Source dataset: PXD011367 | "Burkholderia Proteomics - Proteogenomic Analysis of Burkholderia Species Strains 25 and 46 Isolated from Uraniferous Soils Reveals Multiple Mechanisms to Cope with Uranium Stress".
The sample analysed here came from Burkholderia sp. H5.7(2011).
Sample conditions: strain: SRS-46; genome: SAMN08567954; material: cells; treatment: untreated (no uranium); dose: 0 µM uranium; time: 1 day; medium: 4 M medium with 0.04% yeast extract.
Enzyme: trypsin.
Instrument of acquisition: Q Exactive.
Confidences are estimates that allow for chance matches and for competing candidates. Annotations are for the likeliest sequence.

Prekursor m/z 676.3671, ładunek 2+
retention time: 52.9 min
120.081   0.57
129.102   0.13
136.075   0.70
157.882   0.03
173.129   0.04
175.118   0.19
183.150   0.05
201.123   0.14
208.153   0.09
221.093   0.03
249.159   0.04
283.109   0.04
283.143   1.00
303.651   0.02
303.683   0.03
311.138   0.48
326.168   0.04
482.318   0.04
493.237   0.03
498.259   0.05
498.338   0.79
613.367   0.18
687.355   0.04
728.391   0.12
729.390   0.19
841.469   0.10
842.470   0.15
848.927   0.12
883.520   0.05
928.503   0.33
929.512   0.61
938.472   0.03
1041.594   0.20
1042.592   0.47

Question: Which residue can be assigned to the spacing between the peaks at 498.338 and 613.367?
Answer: It works out to 115.029, which fits aspartate (D) (residue mass 115.027).

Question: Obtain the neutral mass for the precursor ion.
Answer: Multiplying (m/z − 1.00728) by 2 gives a neutral mass of 1350.720 Da.

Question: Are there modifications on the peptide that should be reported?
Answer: None.

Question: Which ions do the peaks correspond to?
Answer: imm. F (120.081), imm. Y (136.075), int(LS-CO) (173.129), y1 (175.118), int(LS) (201.123), a2 (283.143), b2 (311.138), int(DPL) (326.168), b4-H2O (493.237), y4 (498.338), y5 (613.367), y6 (728.391), y7 (841.469), y8 (928.503), y9 (1041.594)

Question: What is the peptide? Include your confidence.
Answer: FYLSLDDPLLR
Confidence in the match: 99%
Could also be: none

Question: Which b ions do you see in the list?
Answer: b2.

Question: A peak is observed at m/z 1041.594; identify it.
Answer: m/z 1041.594 is y9: the last 9 residues (LSLDDPLLR), charge 1+.